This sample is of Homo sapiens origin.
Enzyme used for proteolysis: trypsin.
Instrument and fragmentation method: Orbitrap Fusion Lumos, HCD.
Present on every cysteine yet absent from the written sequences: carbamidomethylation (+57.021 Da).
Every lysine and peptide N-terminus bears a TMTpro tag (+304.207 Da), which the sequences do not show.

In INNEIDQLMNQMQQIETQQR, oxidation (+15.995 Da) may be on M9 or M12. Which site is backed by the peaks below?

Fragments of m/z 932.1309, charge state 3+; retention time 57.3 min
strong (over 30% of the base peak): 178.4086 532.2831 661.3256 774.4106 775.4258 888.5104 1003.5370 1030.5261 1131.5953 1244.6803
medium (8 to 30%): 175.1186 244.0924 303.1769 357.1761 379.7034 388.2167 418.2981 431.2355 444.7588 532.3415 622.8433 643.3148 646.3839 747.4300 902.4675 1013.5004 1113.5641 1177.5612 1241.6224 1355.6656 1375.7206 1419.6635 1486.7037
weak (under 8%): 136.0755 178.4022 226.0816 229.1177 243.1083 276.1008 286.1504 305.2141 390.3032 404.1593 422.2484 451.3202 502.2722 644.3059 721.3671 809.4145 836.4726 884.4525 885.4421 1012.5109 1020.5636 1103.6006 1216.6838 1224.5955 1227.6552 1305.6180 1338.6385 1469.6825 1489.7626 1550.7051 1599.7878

Compatible with y9+ at 1177.5612, b9+ at 1375.7206 and y11+ at 1419.6635: M12. Not compatible: M9. The modified residue is M12: INNEIDQLMNQM[Oxidation]QQIETQQR.

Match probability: 0.99
Fragment assignments:
175.1186: y1+
303.1769: y2+
431.2355: y3+
532.2831: y4+
661.3256: y5+
774.4106: y6+
902.4675: y7+
1030.5261: y8+
1177.5612: y9+
1305.6180: y10+
1419.6635: y11+
1550.7051: y12+
418.2981: b1+
532.3415: b2+
646.3839: b3+
775.4258: b4+
888.5104: b5+
1003.5370: b6+
1131.5953: b7+
1244.6803: b8+
1375.7206: b9+
1489.7626: b10+
286.1504: y2-NH3+
643.3148: y5-H2O+
884.4525: y7-H2O+
885.4421: y7-NH3+
1012.5109: y8-H2O+
1013.5004: y8-NH3+
1113.5641: y9-CH4SO+
1241.6224: y10-CH4SO+
1355.6656: y11-CH4SO+
1486.7037: y12-CH4SO+
1599.7878: y13-CH4SO+
1227.6552: b8-NH3+
390.3032: a1+
747.4300: a4+
1103.6006: a7+
1216.6838: a8+
226.0816: int. NE-H2O
229.1177: int. ID
243.1083: int. NQ
244.0924: int. NE
276.1008: int. QM[Oxidation]
357.1761: int. NEI
404.1593: int. QM[Oxidation]Q
305.2141: tag ion